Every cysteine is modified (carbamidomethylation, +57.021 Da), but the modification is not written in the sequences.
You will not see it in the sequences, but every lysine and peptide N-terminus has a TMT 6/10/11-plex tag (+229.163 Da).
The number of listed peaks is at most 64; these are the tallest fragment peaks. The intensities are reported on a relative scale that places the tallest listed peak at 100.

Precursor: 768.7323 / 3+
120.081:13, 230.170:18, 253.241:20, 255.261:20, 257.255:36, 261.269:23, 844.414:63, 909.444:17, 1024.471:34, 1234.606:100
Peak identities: 909.44 (y8), 1024.47 (y9), 1234.61 (y11), 844.41 (b5), 120.08 (imm(F)), 230.17 (intact tag)
Leading candidate: HYQADILPLDFSQGEVSR
Conf.: tentative, 60%
Next best: none

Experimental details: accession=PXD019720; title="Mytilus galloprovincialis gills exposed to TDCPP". In terms of species, the sample is from Mytilus galloprovincialis. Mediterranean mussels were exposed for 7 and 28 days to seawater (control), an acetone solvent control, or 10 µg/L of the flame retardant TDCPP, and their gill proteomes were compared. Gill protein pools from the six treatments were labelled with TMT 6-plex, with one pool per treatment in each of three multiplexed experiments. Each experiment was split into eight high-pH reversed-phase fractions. Recorded for this sample: run type: fraction series; material: gills; mixed conditions: control, solvent control (acetone) and TDCPP 10 µg/L at 7 and 28 days; extract: high pH reversed-phase peptide fraction; fraction: fraction 4. The protein sample was treated with trypsin for digestion. Mass spectrometer: LTQ Orbitrap Elite.